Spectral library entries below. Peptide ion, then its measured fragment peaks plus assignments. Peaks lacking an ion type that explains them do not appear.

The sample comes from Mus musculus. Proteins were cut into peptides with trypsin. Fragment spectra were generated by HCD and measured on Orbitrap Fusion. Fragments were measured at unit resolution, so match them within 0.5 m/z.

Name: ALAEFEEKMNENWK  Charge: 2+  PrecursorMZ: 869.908
<peaks>
129.1[34] "y1-H2O+"
147.1[30] "y1+"
157.2[68] "a2+"
159.1[39] "imm(W)"
185.1[78] "b2+"
256.2[47] "b3+"
333.2[35] "y2+"
385.3[35] "b4+"
447.3[30] "y3+"
576.3[16] "y4+"
661.4[15] "b6+"
678.0[60] "y10++"
690.4[35] "y5+"
691.4[11] "y5+ M+1"
733.6[25] "y11-H2O++"
742.5[42] "y11++"
778.1[100] "y12++"
821.4[40] "y6+"
834.6[30] "y13++"
861.2[33] "precursor-H2O++"
949.5[39] "y7+"
950.5[14] "y7+ M+1"
1049.5[12] "b9+"
1061.5[11] "y8-NH3+"
1078.5[46] "y8+"
1079.5[20] "y8+ M+1"
1190.5[16] "y9-NH3+"
1207.6[50] "y9+"
1208.6[25] "y9+ M+1"
1292.6[18] "b11+"
1337.6[13] "y10-NH3+"
1354.6[52] "y10+"
1355.7[29] "y10+ M+1"
1406.7[11] "b12+"
</peaks>
Confidence: confident